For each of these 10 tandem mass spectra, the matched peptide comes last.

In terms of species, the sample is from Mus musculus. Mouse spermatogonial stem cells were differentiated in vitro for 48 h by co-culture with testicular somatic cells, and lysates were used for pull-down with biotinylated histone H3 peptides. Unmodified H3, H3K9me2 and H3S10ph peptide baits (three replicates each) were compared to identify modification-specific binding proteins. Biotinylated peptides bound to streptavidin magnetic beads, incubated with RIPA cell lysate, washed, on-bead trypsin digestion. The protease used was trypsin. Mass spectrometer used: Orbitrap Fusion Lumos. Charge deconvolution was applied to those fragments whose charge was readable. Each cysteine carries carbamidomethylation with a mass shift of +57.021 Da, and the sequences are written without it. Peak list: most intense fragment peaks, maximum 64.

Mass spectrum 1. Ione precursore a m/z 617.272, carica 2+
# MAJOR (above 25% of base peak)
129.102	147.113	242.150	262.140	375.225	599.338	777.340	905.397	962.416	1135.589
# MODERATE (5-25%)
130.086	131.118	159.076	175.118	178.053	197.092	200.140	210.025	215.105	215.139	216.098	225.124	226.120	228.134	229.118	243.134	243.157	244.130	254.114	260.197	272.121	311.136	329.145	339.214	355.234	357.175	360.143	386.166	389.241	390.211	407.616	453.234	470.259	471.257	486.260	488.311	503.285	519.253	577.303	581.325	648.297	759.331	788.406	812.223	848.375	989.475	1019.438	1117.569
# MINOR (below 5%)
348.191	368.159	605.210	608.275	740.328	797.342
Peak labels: 777.340 y6, 962.416 y9, 905.397 y8, 1019.438 y10, 390.211 y3, 254.114 b3-H2O, 648.297 y5, 175.118 y1, 244.130 a3, 519.253 y4, 848.375 y7, 197.092 b2-H2O, 272.121 b3, 329.145 b4, 311.136 b4-H2O, 759.331 y6-H2O, 386.166 b5, 215.105 b2, 216.098 int(TGG), 368.159 b5-H2O, 608.275 prec-H2O^2
Peptide: [+42.0106]-ATGGGAEEESQR 99%
Matched intensity: 28% | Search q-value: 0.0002 | Protein's organism: Mus musculus | Order taken from the database: A1-T2, S10-Q11

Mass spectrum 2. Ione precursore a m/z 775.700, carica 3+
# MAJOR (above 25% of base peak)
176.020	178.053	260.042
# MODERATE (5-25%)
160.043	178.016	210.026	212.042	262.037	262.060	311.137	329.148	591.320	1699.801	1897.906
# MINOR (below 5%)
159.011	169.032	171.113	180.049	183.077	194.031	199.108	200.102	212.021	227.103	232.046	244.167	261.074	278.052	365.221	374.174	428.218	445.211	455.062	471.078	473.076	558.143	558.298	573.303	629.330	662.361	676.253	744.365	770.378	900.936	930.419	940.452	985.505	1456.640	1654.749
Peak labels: 1699.801 y16, 1897.906 y18, 311.137 b3-H2O, 329.148 b3, 770.378 y7, 244.167 y2, 940.452 y18-H2O^2, 744.365 y14^2, 900.936 y17^2, 183.077 b2-H2O, 428.218 b4, 985.505 y9
Peptide: EAQVPTPDTGTDQSKPENGEPK 90%
Matched intensity: 17% | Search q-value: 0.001 | Protein's organism: Mus musculus | Order taken from the database: E1-Q3, P7-D8, T9-Q13, S14-K15, P16-E20, P21-K22

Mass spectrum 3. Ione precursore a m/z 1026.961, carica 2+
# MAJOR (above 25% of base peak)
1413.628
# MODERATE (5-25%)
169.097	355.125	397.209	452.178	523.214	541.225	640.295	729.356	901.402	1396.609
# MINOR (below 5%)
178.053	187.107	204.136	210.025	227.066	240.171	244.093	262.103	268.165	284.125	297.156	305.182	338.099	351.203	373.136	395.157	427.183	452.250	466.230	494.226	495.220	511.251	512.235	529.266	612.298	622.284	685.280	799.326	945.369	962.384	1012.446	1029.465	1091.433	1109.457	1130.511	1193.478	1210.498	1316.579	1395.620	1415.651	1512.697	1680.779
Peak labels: 1413.628 y13, 355.125 b3-H2O, 541.225 b5, 729.356 y6, 169.097 int(PA), 640.295 b6, 1396.609 y13-NH3, 452.178 b4-H2O, 901.402 y8, 523.214 b5-H2O, 268.165 int(PAV), 1680.779 y16, 373.136 b3, 1512.697 y14, 1395.620 y13-H2O, 1130.511 y10, 622.284 b6-H2O, 1316.579 y12, 227.066 b2-H2O, 244.093 int(DQ), 612.298 a6, 1029.465 y9, 452.250 y4, 305.182 y3, 1012.446 y9-NH3, 187.107 y2-NH3, 204.136 y2, 284.125 int(PGE), 297.156 int(QPA)
Peptide: EDQPAVPGETQGDNYFTGK 99%
Matched intensity: 79% | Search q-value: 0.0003 | Protein's organism: Mus musculus | Order taken from the database: E1-Q3, P4-A5, G8-E9, G12-D13, N14-Y15, G18-K19

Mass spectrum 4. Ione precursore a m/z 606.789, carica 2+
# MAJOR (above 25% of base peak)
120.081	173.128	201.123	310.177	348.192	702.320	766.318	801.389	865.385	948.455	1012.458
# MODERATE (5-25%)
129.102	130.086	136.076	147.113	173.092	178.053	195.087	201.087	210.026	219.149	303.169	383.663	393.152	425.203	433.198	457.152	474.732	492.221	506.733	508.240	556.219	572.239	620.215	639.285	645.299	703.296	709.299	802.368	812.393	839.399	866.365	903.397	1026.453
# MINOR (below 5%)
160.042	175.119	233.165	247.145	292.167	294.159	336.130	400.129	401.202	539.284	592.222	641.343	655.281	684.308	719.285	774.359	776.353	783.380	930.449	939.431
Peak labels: 173.128 a2, 766.318 y6, 201.123 b2, 702.320 y6-CH4SO, 120.081 imm F, 948.455 y8-CH4SO, 310.177 y2, 1012.458 y8, 801.389 y7-CH4SO, 348.192 b3, 865.385 y7, 219.149 int(FV-CO), 147.113 y1, 572.239 y4, 506.733 y8^2, 457.152 int(GHM[+15.9949]D), 645.299 y5-CH4SO, 129.102 y1-H2O, 508.240 y4-CH4SO, 709.299 y5, 433.198 y7^2, 903.397 b8, 383.663 y6^2, 474.732 y8-CH4SO^2, 136.076 imm Y, 195.087 int(GH), 130.086 y1-NH3, 425.203 y3, 247.145 int(FV), 400.129 int(HM[+15.9949]D), 401.202 y7-CH4SO^2, 292.167 y2-H2O, 641.343 b6
Peptide: SLFVGHM[+15.9949]DYK 99%
Matched intensity: 79% | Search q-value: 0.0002 | Protein's organism: Mus musculus | Order taken from the database: S1-L2

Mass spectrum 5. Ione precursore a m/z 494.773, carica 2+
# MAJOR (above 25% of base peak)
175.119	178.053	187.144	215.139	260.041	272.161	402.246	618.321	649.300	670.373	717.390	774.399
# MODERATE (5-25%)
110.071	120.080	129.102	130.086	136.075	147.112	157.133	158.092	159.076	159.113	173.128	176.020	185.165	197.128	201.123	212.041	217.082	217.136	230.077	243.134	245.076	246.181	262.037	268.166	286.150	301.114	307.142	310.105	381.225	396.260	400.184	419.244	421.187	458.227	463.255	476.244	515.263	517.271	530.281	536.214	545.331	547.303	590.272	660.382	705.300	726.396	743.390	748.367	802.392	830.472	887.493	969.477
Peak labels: 618.321 y5, 717.390 y6, 175.119 y1, 272.161 b3, 402.246 y3, 159.076 b2, 517.271 y4, 830.472 y7, 887.493 y8, 286.150 y2-NH3, 158.092 y1-NH3
Peptide: TGLVTDVQR 99%
Matched intensity: 29% | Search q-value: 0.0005 | Protein's organism: Mus musculus | Order taken from the database: V7-Q8

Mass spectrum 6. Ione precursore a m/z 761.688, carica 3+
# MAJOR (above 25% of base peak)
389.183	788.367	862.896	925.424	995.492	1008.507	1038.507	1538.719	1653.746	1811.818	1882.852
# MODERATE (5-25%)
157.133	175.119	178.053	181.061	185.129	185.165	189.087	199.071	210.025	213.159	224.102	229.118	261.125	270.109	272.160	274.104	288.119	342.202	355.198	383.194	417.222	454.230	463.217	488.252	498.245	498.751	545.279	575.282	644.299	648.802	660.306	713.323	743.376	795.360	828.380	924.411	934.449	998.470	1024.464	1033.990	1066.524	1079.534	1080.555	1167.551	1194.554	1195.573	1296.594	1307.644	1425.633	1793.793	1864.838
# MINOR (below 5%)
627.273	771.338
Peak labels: 1882.852 y17, 1811.818 y16, 925.424 y8, 788.367 y7, 1653.746 y14, 862.896 y15^2, 1538.719 y13, 1038.507 y9, 1864.838 y17-H2O, 998.470 y18^2, 270.109 b3-H2O, 660.306 y6, 545.279 y5, 288.119 b3, 1167.551 y10, 383.194 b4-H2O, 1425.633 y12, 1793.793 y16-H2O, 713.323 y12^2, 1296.594 y11, 199.071 b2-H2O, 229.118 int(DL), 648.802 y11^2, 454.230 b5-H2O, 463.217 y8^2, 417.222 y4, 1033.990 y19^2, 157.133 int(AL-CO), 185.129 int(AL), 175.119 y1, 274.104 int(SAD), 272.160 int(SAL), 189.087 a2, 771.338 y7-NH3
Peptide: ESALASADLEEELHQDQGQGR 99%
Matched intensity: 65% | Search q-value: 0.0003 | Order taken from the database: E1-S2, G18-G20

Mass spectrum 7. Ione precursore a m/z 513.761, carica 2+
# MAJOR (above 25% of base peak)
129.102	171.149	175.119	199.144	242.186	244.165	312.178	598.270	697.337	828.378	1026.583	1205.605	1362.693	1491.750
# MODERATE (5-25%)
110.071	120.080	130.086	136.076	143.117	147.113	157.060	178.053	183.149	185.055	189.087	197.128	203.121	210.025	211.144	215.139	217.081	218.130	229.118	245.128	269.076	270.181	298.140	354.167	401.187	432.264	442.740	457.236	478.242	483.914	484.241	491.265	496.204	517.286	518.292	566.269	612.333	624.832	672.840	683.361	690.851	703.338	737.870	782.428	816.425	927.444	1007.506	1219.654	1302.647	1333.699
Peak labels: 828.378 y7, 312.178 y2, 171.149 a2, 175.119 y1, 697.337 y6, 598.270 y5, 199.144 b2, 110.071 imm H, 927.444 y8
Peptide: VVMVNGDHR 99%
Matched intensity: 27% | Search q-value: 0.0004 | Protein's organism: Mus musculus | Order taken from the database: N5-D7

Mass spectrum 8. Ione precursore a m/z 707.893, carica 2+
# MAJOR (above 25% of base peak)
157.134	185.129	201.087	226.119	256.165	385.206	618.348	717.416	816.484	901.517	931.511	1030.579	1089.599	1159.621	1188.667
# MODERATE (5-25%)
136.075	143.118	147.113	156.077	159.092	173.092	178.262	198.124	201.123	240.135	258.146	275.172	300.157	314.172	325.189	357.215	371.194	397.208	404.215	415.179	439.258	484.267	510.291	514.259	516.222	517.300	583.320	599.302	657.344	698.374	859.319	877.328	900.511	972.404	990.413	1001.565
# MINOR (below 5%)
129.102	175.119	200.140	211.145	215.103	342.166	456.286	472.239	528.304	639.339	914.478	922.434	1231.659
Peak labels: 931.511 y8, 157.134 a2, 1030.579 y9, 185.129 b2, 717.416 y6, 618.348 y5, 256.165 b3, 385.206 b4, 201.087 int(AE), 1159.621 y10, 816.484 y7, 517.300 y4, 275.172 y2, 404.215 y3, 300.157 int(AEV), 314.172 int(LAE), 173.092 int(AE-CO), 258.146 y2-NH3, 357.215 a4, 371.194 int(LEQ), 698.374 b7, 599.302 b6, 147.113 y1, 201.123 int(VT), 129.102 y1-H2O, 215.103 int(VD), 472.239 int(TLEQ), 914.478 y8-NH3
Peptide: ALAEVDVVTLEQK 99%
Matched intensity: 67% | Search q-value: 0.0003 | Protein's organism: Mus musculus | Order taken from the database: A1-L2

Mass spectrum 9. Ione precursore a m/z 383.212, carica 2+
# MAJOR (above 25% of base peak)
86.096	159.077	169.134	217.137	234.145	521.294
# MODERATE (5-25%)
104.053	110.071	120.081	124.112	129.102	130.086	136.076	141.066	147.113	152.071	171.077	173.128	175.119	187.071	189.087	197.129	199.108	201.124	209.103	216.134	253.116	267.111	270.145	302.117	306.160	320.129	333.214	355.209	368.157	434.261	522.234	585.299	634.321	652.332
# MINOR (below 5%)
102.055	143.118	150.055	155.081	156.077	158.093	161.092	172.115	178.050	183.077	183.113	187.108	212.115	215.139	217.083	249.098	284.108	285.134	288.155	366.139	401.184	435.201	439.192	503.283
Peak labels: 234.145 y2, 217.137 a2, 86.096 imm L/I, 521.294 y5, 129.102 y1-H2O, 147.113 y1, 302.117 int(MST-H2O), 652.332 y6, 270.145 int(STV-H2O), 333.214 y3, 216.134 y2-H2O, 130.086 y1-NH3, 434.261 y4, 104.053 imm M, 320.129 int(MST), 634.321 y6-H2O, 288.155 int(STV), 503.283 y5-H2O
Peptide: LMSTVSK 99%
Matched intensity: 44% | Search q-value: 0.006 | Protein's organism: Mus musculus | Order taken from the database: none

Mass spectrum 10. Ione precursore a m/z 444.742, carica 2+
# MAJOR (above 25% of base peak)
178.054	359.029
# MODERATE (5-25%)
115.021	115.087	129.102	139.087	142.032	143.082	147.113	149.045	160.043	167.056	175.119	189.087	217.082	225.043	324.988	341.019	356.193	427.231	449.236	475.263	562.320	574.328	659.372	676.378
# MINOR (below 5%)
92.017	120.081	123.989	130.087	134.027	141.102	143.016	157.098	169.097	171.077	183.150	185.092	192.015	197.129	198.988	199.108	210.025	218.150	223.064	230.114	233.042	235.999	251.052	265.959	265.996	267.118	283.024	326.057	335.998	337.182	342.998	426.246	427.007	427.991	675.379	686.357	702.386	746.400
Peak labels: 659.372 y7, 449.236 y5, 562.320 y6, 129.102 y1-H2O, 143.082 b2, 147.113 y1, 115.087 a2, 218.150 y2, 746.400 y8, 230.114 b3, 130.087 y1-NH3
Peptide: AASPLGSSAK 90%
Matched intensity: 16% | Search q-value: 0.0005 | Protein's organism: Mus musculus | Order taken from the database: G6-S8